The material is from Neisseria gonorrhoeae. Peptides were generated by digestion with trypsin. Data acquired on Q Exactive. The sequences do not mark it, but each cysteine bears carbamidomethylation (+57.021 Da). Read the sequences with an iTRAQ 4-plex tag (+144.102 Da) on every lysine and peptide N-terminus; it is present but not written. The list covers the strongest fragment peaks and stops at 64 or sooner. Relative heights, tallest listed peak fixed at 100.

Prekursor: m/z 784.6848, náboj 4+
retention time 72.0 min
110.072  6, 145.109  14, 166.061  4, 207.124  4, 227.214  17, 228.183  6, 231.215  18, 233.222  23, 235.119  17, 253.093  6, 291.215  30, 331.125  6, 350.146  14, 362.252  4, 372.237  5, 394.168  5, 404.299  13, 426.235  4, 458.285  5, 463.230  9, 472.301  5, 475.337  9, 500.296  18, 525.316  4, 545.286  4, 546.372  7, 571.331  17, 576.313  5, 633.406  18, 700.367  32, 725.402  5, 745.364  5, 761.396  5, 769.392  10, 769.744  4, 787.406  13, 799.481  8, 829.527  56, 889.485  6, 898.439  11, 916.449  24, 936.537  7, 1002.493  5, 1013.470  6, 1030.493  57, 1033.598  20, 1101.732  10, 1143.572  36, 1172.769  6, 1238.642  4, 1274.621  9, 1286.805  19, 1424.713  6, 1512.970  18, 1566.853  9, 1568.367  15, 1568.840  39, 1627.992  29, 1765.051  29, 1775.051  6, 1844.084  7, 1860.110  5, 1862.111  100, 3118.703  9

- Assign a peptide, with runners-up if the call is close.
  LNQAESENLMPHDLINAKPVSAAIK - secure, 99%

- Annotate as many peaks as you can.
  Imm-H at 110.072 | whole tag at 145.109 | int(PH-CO) at 207.124 | int(PH) at 235.119 | int(HD) at 253.093 | y1 at 291.215 | int(SEN) at 331.125 | int(PHD) at 350.146 | b2 at 372.237 | y2 at 404.299 | int(PVSAA) at 426.235 | int(NAK) at 458.285 | int(PHDL) at 463.230 | a3 at 472.301 | y3 at 475.337 | b3 at 500.296 | y4 at 546.372 | b4 at 571.331 | int(PHDLI) at 576.313 | y5 at 633.406 | b6-H2O at 769.392 | b18³⁺ at 769.744 | b6 at 787.406 | y7 at 829.527 | b7-H2O at 898.439 | b7 at 916.449 | a8 at 1002.493 | b8-NH3 at 1013.470 | b8 at 1030.493 | y8 at 1101.732 | b9 at 1143.572 | y9 at 1172.769 | b10 at 1274.621 | y10 at 1286.805 | y12 at 1512.970 | precursor²⁺ at 1568.367 | y13 at 1627.992 | y14 at 1765.051 | y15 at 1862.111

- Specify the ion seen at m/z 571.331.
  That peak, m/z 571.331, is b4: the first 4 residues (LNQA), charge 1+.

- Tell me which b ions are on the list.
  b2, b3, b4, b6, b7, b8, b9, b10 and b18.